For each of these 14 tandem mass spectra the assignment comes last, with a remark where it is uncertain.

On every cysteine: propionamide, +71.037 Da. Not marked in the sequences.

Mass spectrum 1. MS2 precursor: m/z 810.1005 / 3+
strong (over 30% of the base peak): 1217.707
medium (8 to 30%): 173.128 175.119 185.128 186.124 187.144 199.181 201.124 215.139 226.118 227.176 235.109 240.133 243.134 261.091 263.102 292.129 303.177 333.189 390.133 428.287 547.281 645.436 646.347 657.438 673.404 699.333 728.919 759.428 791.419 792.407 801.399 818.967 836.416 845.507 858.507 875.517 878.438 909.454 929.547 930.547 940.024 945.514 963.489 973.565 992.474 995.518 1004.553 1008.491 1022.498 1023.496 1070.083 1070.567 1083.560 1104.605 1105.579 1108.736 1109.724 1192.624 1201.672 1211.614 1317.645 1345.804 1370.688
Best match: no confident match

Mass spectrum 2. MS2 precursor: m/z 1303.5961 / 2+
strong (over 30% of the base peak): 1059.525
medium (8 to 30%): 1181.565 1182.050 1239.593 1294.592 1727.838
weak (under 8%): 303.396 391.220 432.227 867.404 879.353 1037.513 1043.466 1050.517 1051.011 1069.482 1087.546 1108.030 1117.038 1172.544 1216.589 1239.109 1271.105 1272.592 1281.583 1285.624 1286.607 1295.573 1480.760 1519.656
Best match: EDEDPHRPPTSEELLTAYGYMR - fairly confident
Modifications: none; Bonds covered: 7 of 21; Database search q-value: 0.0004; Stretches of unproven order: E1-D2, P5-R7, P8-E12, L14-G19, Y20-R22
Fragment annotation:
  1087.55 y9
  1216.59 y10
  1727.84 y15
  1059.53 y18^2+
  1117.04 y19^2+
  1181.57 y20^2+
  879.35 b7
  1519.66 b13
  1069.48 b19^2+
  1050.52 y18-H2O^2+
  1051.01 y18-NH3^2+
  1108.03 y19-H2O^2+
  1172.54 y20-H2O^2+
  1294.59 parent-H2O^2+
  391.22 internal PHR

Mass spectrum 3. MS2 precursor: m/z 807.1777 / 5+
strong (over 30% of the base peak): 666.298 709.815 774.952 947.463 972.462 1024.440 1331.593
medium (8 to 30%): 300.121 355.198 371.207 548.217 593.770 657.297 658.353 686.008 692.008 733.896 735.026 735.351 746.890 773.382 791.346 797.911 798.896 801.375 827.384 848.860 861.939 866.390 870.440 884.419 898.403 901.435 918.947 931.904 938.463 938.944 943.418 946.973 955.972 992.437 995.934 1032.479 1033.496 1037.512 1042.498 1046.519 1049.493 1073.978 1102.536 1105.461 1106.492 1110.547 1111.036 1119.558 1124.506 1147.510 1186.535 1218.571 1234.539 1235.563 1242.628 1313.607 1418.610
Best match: [Gln->pyro-Glu]-QSPDHPTVGAGVLHITENGP[Oxidation]TEVDYSPSDMQDSSLSHK - fairly confident
Modifications: cyclisation to pyroglutamate on the N-terminus and oxidation on P20; Bonds covered: 18 of 37; Stretches of unproven order: Q1-H5, P6-L13, H14-I15, T16-E17, P20-E22, S33-L35, S36-K38
Fragment annotation:
  371.21 y3
  658.35 y6
  773.38 y7
  901.44 y8
  1032.48 y9
  1147.51 y10
  1234.54 y11
  1331.59 y12
  666.30 y12^2+
  1418.61 y13
  709.82 y13^2+
  791.35 y14^2+
  848.86 y15^2+
  898.40 y16^2+
  548.22 b5
  1242.63 b13
  746.89 b15^2+
  861.94 b17^2+
  918.95 b18^2+
  947.46 b19^2+
  884.42 y8-NH3
  657.30 y12-H2O^2+
  827.38 b8-H2O
  938.46 b19-H2O^2+
  938.94 b19-NH3^2+
  300.12 internal SPD
  355.20 internal PTVG

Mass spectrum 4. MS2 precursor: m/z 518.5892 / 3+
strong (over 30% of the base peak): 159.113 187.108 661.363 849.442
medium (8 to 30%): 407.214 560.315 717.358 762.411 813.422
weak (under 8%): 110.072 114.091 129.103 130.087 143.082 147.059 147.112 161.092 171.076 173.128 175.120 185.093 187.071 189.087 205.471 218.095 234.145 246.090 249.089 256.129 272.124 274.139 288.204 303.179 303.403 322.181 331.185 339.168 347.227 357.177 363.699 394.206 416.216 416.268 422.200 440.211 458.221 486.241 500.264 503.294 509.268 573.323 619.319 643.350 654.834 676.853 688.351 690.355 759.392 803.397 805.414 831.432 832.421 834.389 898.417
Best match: CAAPRPPSSSPEQR - fairly confident
Modifications: only the fixed ones; Bonds covered: 5 of 13; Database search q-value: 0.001; Stretches of unproven order: P4-E12
Fragment annotation:
  175.12 y1
  303.18 y2
  619.32 y11^2+
  654.83 y12^2+
  690.36 y13^2+
  246.09 b2
  834.39 b8-NH3
  147.06 a1
  218.10 a2

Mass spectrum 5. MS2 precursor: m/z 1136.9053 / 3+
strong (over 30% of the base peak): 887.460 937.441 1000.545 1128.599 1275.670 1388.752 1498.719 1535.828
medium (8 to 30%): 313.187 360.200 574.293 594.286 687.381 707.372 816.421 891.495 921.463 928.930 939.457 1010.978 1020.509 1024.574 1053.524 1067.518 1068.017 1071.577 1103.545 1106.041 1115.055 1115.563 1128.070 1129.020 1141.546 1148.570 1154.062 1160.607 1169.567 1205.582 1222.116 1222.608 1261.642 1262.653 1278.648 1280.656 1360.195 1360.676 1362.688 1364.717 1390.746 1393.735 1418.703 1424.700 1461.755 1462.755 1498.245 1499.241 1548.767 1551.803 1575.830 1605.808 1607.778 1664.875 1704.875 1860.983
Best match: AQLTFEYLHTNSTTHEFLFGALAELVDNAR - confident
Modifications: none; Bonds covered: 20 of 29; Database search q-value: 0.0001; Stretches of unproven order: A1-L3, T10-T14, V26-D27, N28-R30
Fragment annotation:
  360.20 y3
  574.29 y5
  687.38 y6
  816.42 y7
  887.46 y8
  1000.55 y9
  1071.58 y10
  1128.60 y11
  1275.67 y12
  1388.75 y13
  1535.83 y14
  1664.88 y15
  1222.12 y22^2+
  1278.65 y23^2+
  1360.20 y24^2+
  1424.70 y25^2+
  1498.25 y26^2+
  1548.77 y27^2+
  313.19 b3
  1103.55 b9
  1607.78 b14
  937.44 b16^2+
  1010.98 b17^2+
  1067.52 b18^2+
  1169.57 b20^2+
  1261.64 b22^2+
  594.29 b10-NH3^2+
  928.93 b16-NH3^2+
  1068.02 b18^2+ isotope
  1222.61 y22^2+ isotope

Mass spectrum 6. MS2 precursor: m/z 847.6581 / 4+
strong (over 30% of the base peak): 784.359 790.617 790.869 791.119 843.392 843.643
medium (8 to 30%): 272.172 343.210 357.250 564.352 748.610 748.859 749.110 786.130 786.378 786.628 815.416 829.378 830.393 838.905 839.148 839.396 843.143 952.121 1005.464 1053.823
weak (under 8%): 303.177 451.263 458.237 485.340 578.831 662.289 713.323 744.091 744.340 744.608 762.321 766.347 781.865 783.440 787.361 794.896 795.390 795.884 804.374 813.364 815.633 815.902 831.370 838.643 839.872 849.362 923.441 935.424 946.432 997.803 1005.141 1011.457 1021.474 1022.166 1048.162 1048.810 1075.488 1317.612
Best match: EVPAHSTEVGRDHNEEEGEETGLRDEKPIK - tentative
Fragment annotation:
  357.25 y3
  485.34 y4
  578.83 y10^2+
  952.12 y25^3+
  997.80 y26^3+
  1021.47 y27^3+
  1053.82 y28^3+
  790.62 y28^4+
  843.14 parent-H2O^4+
  843.39 parent-NH3^4+
  790.87 y28^4+ isotope
  791.12 y28^4+ 2nd isotope
  843.64 parent-NH3^4+ isotope

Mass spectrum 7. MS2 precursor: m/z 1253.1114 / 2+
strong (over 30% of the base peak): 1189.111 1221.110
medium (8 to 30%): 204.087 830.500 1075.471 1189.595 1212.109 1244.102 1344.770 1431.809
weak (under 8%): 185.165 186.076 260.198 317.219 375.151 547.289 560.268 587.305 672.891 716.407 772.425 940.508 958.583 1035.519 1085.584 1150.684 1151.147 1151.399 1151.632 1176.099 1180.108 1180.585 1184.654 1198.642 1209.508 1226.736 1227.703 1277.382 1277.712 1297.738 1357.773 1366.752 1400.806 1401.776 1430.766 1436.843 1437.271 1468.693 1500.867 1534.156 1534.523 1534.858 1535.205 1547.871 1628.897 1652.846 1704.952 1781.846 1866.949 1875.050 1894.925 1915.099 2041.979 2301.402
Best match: EIEMASEERPPAQALEIM[Oxidation]M[Oxidation]GLK - fairly confident
Modifications: oxidation on M18 and oxidation on M19; Bonds covered: 7 of 21; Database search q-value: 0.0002; Stretches of unproven order: E1-R9, P10-Q13, A14-E16, L21-K22
Fragment annotation:
  260.20 y2
  317.22 y3
  1430.77 y13
  1075.47 b9
  1468.69 b13
  1781.85 b16
  1894.93 b17
  2041.98 b18
  1366.75 y13-CH4SO
  1221.11 parent-CH4SO^2+
  1244.10 parent-H2O^2+

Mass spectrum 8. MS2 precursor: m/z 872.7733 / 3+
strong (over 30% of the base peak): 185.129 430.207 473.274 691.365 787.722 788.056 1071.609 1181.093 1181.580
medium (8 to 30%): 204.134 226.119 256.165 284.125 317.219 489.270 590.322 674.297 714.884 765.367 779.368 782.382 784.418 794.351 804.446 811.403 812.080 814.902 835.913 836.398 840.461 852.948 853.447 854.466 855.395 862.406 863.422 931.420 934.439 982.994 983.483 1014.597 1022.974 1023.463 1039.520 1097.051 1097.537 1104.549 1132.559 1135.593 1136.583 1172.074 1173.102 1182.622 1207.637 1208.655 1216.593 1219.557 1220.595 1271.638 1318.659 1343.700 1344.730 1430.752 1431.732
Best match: ALAPADLMEHHSGSQGPLLTTGDLGK - confident
Modifications: none; Bonds covered: 18 of 25; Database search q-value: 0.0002; Stretches of unproven order: A1-L2, M8-E9, G13-Q15, P17-L18, G22-D23, G25-K26
Fragment annotation:
  204.13 y2
  317.22 y3
  489.27 y5
  590.32 y6
  691.37 y7
  804.45 y8
  1014.60 y10
  1071.61 y11
  1343.70 y14
  1430.75 y15
  784.42 y16^2+
  852.95 y17^2+
  982.99 y19^2+
  1039.52 y20^2+
  1097.05 y21^2+
  1132.56 y22^2+
  1181.09 y23^2+
  787.72 y23^3+
  1216.59 y24^2+
  811.40 y24^3+
  185.13 b2
  256.17 b3
  1182.62 y12-NH3
  1172.07 y23-H2O^2+
  284.13 internal PAD
  788.06 y23^3+ isotope
  853.45 y17^2+ isotope

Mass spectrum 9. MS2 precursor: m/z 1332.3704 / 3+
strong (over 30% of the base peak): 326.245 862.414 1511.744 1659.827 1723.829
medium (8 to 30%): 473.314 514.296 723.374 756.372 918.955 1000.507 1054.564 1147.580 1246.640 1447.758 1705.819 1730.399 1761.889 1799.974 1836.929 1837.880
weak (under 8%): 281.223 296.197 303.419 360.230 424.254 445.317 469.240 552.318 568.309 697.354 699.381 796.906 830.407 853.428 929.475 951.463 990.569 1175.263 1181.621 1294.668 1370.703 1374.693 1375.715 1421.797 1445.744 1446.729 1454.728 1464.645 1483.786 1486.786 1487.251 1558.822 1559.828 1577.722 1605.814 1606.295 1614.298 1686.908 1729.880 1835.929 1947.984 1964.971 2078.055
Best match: VLIFPVVQQFTEAFVQALQIPDGPTSDSGFKM[Oxidation]EVLK - fairly confident
Modifications: oxidation on M32; Bonds covered: 10 of 35; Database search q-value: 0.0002; Stretches of unproven order: V1-I3, P5-V7, Q8-A17, P21-D22, P24-D27, S28-K36
Fragment annotation:
  1054.56 y9
  1454.73 y13
  1511.74 y14
  756.37 y14^2+
  1723.83 y16
  862.41 y16^2+
  1836.93 y17
  918.96 y17^2+
  1964.97 y18
  2078.06 y19
  1614.30 y29^2+
  1761.89 y32^2+
  326.25 b3
  473.31 b4
  990.57 y9-CH4SO
  1659.83 y16-CH4SO
  1705.82 y16-H2O
  445.32 a4
  296.20 internal PVV
  424.25 internal PVVQ
  552.32 internal PVVQQ
  699.38 internal PVVQQF

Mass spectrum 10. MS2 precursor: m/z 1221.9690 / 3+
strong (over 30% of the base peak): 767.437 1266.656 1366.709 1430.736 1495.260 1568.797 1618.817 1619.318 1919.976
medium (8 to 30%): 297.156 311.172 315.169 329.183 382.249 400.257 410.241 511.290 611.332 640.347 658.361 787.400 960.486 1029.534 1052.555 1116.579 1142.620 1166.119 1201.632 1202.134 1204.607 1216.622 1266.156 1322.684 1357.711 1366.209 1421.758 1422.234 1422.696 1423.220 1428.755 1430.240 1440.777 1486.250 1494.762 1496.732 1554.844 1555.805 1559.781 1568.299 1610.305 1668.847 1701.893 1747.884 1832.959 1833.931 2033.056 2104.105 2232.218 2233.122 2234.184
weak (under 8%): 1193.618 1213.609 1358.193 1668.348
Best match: GIGTVTFEQSIEAVQAISMFNGQLLFDRPMHVK - confident
Modifications: none; Bonds covered: 22 of 32; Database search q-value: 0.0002; Stretches of unproven order: G1-T4, G22-L24, F26-D27, P29-K33
Fragment annotation:
  611.33 y5
  767.44 y6
  1029.53 y8
  1142.62 y9
  1440.78 y12
  1554.84 y13
  1701.89 y14
  1832.96 y15
  1919.98 y16
  960.49 y16^2+
  2033.06 y17
  2104.11 y18
  1052.56 y18^2+
  1116.58 y19^2+
  1166.12 y20^2+
  1201.63 y21^2+
  1266.16 y22^2+
  1322.68 y23^2+
  1366.21 y24^2+
  1430.24 y25^2+
  1494.76 y26^2+
  1568.30 y27^2+
  1618.82 y28^2+
  1668.35 y29^2+
  329.18 b4
  1357.71 y24-NH3^2+
  1486.25 y26-NH3^2+
  1559.78 y27-NH3^2+
  1610.31 y28-NH3^2+
  311.17 b4-H2O
  410.24 b5-H2O
  511.29 b6-H2O
  658.36 b7-H2O
  787.40 b8-H2O
  1202.13 y21^2+ isotope
  1266.66 y22^2+ isotope
  1366.71 y24^2+ isotope
  1430.74 y25^2+ isotope
  1495.26 y26^2+ isotope
  1568.80 y27^2+ isotope
  1619.32 y28^2+ isotope
  1668.85 y29^2+ isotope

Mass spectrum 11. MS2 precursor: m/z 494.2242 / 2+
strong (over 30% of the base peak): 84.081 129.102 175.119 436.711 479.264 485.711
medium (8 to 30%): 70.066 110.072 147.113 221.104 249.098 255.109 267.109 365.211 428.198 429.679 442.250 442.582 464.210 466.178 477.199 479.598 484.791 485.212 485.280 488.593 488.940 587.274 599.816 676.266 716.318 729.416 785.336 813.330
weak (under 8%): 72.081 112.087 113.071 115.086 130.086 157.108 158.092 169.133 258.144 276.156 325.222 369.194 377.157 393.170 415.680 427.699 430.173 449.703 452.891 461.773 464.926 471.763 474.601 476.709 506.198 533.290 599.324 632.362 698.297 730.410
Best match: DRESMGHR - confident
Modifications: none; Bonds covered: 6 of 7; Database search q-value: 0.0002; Stretches of unproven order: S4-M5
Fragment annotation:
  175.12 y1
  369.19 y3
  587.27 y5
  716.32 y6
  436.71 y7^2+
  676.27 b6
  813.33 b7
  157.11 y1-H2O
  158.09 y1-NH3
  698.30 y6-H2O
  427.70 y7-H2O^2+
  428.20 y7-NH3^2+
  255.11 b2-NH3
  785.34 a7
  485.21 parent-H2O^2+
  485.71 parent-NH3^2+
  110.07 immonium H
  112.09 immonium R-NH3

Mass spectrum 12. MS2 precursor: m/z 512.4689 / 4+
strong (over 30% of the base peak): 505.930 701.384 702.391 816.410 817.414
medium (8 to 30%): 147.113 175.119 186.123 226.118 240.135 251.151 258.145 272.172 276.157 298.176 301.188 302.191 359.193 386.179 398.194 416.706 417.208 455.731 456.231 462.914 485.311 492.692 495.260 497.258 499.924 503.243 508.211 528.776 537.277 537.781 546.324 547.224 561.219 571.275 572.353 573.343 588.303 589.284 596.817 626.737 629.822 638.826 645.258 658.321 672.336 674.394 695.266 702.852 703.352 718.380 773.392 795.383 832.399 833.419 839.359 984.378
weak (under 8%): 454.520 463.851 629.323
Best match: RNDSGDHSDHMHYYQGK - confident
Modifications: none; Bonds covered: 8 of 16; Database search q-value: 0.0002; Stretches of unproven order: R1-D3, S4-D6, H7-D9, Y14-G16
Fragment annotation:
  147.11 y1
  495.26 y4
  658.32 y5
  795.38 y6
  398.19 y6^2+
  386.18 b3
  645.26 b6
  984.38 b9
  492.69 b9^2+
  561.22 b10^2+
  626.74 b11^2+
  695.27 b12^2+
  463.85 b12^3+
  186.12 y2-H2O
  508.21 parent-NH3^4+

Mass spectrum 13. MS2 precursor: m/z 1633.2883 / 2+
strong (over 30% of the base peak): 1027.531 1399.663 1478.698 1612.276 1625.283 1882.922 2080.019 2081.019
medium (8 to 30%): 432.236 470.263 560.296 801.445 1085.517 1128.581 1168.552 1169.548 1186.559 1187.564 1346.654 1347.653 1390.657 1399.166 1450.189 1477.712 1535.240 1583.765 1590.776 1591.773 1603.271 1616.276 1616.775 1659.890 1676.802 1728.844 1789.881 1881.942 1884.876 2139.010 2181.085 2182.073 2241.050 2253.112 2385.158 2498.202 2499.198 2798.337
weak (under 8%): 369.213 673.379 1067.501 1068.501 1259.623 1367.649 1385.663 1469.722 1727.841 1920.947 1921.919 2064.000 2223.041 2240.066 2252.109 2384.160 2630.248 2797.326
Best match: TPIGTPAMNMATPTPGHIMSMTPEQLQAWR - confident
Modifications: none; Bonds covered: 17 of 29; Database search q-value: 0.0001; Stretches of unproven order: T1-G4, P6-M10, P13-G16, A28-R30
Fragment annotation:
  432.24 y3
  560.30 y4
  673.38 y5
  801.45 y6
  1027.53 y8
  1128.58 y9
  1259.62 y10
  1346.65 y11
  1477.71 y12
  1590.78 y13
  1727.84 y14
  2080.02 y18
  2181.09 y19
  2252.11 y20
  369.21 b4
  470.26 b5
  1085.52 b11
  1186.56 b12
  1168.55 b23^2+
  1067.50 b11-H2O
  1068.50 b11-NH3
  1169.55 b12-NH3
  1367.65 b14-NH3
  1187.56 b12 isotope
  1347.65 y11 isotope
  1591.77 y13 isotope
  1728.84 y14 isotope
  2081.02 y18 isotope

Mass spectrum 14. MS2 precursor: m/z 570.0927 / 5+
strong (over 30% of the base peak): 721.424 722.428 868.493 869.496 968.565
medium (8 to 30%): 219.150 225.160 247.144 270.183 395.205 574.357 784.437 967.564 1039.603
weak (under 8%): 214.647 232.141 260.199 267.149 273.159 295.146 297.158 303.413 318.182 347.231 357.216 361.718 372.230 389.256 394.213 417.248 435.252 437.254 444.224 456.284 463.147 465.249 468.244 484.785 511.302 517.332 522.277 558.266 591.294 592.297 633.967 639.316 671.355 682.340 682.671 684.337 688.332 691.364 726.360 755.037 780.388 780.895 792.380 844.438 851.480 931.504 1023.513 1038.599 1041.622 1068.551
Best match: LKDVQSMDELKDVYNHFLLYYGR - fairly confident
Modifications: none; Bonds covered: 13 of 22; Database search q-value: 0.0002; Stretches of unproven order: L1-D3, S6-M7, D8-L10, D12-N15, G22-R23
Fragment annotation:
  232.14 y2
  395.21 y3
  558.27 y4
  671.36 y5
  784.44 y6
  931.50 y7
  1068.55 y8
  780.39 y12^2+
  844.44 y13^2+
  682.34 y16^3+
  755.04 y18^3+
  357.22 b3
  456.28 b4
  639.32 b16^3+
  688.33 b17^3+
  225.16 b2-NH3
  682.67 y16^3+ isotope
  780.90 y12^2+ isotope

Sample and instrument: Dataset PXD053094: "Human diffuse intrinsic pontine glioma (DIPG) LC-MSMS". Sample species: Homo sapiens. The sample: material: anti-Flag immunoprecipitate from whole-cell lysate; extract: Flag affinity pull-down, SDS-PAGE gel bands. Digested with trypsin. Acquisition details: instrument Q Exactive HF, fragmentation HCD.